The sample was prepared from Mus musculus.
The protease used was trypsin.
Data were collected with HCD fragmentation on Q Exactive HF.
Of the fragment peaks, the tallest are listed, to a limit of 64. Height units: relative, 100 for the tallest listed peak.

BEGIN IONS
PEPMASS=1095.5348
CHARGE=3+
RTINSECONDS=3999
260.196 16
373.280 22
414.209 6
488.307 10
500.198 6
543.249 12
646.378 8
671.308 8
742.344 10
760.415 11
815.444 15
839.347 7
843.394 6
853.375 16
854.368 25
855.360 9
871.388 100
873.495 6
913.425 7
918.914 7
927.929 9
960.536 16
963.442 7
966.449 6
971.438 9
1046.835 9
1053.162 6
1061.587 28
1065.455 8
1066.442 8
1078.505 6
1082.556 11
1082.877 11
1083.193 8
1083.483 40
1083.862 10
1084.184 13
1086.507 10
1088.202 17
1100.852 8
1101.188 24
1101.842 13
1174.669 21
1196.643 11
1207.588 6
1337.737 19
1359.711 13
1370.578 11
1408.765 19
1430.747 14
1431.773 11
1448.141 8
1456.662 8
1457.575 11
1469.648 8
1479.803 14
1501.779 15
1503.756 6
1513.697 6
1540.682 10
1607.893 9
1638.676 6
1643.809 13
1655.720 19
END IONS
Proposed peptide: none found
Observed mass: 3283.583 Da